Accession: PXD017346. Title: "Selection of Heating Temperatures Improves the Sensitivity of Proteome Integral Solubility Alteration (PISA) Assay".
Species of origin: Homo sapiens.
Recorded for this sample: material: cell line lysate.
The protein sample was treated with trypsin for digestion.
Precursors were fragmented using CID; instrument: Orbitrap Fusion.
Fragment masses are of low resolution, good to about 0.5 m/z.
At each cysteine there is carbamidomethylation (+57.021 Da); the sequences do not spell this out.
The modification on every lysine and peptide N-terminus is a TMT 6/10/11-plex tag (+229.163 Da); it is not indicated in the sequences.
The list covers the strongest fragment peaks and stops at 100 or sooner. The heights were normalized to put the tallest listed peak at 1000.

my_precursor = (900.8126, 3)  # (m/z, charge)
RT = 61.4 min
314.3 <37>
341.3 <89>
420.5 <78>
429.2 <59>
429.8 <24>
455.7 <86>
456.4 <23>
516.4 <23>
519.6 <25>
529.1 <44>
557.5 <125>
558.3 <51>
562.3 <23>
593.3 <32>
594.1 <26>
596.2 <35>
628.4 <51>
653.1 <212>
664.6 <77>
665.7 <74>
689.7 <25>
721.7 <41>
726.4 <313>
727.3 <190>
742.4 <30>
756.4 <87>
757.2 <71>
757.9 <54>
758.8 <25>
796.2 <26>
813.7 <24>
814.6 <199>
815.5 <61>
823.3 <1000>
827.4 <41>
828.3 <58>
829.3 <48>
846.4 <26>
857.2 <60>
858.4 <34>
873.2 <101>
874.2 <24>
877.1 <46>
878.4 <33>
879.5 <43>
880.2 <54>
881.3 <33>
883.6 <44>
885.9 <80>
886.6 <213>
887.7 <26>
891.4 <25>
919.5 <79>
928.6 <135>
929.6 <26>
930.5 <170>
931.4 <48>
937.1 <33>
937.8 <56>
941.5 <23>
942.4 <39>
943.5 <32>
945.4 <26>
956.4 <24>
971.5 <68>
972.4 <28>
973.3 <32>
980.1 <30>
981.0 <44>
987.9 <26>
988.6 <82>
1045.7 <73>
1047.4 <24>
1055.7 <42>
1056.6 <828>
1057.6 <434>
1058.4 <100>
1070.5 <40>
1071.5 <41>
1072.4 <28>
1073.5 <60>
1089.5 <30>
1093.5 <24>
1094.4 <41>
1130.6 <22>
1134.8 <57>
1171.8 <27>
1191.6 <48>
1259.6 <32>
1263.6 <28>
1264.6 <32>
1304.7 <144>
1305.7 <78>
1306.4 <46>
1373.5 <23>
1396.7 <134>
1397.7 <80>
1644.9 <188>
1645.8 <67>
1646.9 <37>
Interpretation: DLVAQTAQPDQPNYGFPLDLLR
Estimated confidence: almost certain, 99%
PTMs: only the fixed ones
Chemical formula: C119[13C]4H191N30[15N]O37
Precursor mass error: +1.4 ppm
Explained intensity: 54%
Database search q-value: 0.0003
Measured neutral mass: 2699.416 Da
Explained peaks:
- 516.4: y4
- 726.4: y6
- 930.5: y8
- 1304.7: y11
- 653.1: y11^2
- 1644.9: y14
- 823.3: y14^2
- 557.5: b3
- 628.4: b4
- 756.4: b5
- 928.6: b7
- 1056.6: b8
- 1396.7: b11
- 1263.6: b21^2
- 727.3: y6 13C
- 929.6: b7 13C
- 931.4: y8 13C
- 1057.6: b8 13C
- 1305.7: y11 13C
- 1397.7: b11 13C
- 1645.8: y14 13C